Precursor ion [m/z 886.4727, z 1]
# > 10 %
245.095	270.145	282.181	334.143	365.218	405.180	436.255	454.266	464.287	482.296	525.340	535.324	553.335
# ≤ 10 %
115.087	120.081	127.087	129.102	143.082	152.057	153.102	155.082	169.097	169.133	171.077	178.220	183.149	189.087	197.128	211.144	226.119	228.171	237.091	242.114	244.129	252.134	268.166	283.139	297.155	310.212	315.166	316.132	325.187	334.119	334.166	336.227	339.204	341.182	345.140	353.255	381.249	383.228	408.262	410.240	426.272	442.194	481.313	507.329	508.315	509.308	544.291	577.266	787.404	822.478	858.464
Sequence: VPLATAPM[+15.9949]A
Match probability: 0.99
Mass error: +2.7 ppm
Intensity explained: 67%
Order not fixed by the main ion series: M8-A9
Explained peaks: y2 +M[+15.9949]A = 237.091 | y3 +P = 334.143 | y4 +A = 405.180 | y6 +AT = 577.266 | y8 +PL = 787.404 | b2 +VP = 197.128 | b3 +L = 310.212 | b4 +A = 381.249 | b5 +T = 482.296 | b6 +A = 553.335 | y3-CH4SO = 270.145 | y3-H2O = 316.132 | y4-CH4SO = 341.182 | b5-H2O = 464.287 | b6-H2O = 535.324 | a2 = 169.133 | a4 = 353.255 | a6 = 525.340 | internal AP = 169.097 | internal PL-CO = 183.149 | internal PL = 211.144 | internal ATA-H2O = 226.119 | internal ATA = 244.129 | internal PM[+15.9949] = 245.095 | internal PLA = 282.181 | internal PLAT = 383.228 | internal PLATA = 454.266

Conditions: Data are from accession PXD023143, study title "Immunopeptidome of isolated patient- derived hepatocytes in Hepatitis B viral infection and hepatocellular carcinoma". In terms of species, the sample is from Homo sapiens. Sample details: extract: HLA-I bound peptides (immunoprecipitation). A protease was not used on the sample before the peptides were measured. Peptides were fragmented with HCD and the spectra were recorded on Orbitrap Fusion Lumos.